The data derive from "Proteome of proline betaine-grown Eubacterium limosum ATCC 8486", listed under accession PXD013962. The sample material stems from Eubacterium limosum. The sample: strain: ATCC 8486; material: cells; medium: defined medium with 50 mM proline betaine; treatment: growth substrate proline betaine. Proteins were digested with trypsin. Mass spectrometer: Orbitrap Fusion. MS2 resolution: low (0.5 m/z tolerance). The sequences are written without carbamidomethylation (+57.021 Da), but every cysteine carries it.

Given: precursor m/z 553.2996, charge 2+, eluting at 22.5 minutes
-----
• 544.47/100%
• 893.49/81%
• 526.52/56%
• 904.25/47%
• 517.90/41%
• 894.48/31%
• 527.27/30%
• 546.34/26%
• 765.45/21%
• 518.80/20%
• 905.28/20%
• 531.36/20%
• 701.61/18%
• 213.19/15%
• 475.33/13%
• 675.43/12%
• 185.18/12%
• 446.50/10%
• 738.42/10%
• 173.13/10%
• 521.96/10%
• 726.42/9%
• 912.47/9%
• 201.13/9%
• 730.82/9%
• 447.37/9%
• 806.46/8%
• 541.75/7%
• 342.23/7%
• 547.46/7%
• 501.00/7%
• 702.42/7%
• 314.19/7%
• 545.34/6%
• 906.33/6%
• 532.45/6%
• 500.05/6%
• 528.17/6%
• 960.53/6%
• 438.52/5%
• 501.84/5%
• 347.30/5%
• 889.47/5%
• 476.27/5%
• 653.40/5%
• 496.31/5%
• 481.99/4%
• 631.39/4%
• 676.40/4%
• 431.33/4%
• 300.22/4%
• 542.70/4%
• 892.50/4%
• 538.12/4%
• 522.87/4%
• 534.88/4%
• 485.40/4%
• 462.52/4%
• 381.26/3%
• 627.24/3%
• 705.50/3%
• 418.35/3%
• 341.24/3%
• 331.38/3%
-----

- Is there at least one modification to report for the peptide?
  No, nothing to report.

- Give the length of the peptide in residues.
  The peptide is 11 residues long.

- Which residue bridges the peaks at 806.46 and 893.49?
  Subtraction gives 87.03, which matches the residue mass of serine (S) (87.03).

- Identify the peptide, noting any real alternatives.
  VLSMEAGATVK
Estimated probability: 99%

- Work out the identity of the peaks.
  544.47 [prec-H2O^2] | 893.49 [y9] | 894.48 [y9+i] | 546.34 [y6] | 213.19 [b2] | 475.33 [y5] | 675.43 [y7] | 185.18 [a2] | 806.46 [y8] | 547.46 [y6+i] | 347.30 [y3] | 476.27 [y5+i] | 631.39 [b6] | 676.40 [y7+i] | 431.33 [b4] | 300.22 [b3] | 418.35 [y4]

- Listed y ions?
  y3, y4, y5, y6, y7, y8 and y9.

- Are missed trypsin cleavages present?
  Count: 0.

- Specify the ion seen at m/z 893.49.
  The m/z 893.49 peak is y9, meaning the last 9 residues (SMEAGATVK), charge 1+.

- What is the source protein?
  Adenylosuccinate lyase (purB, A0AAC9QVI5), residues 397 to 407.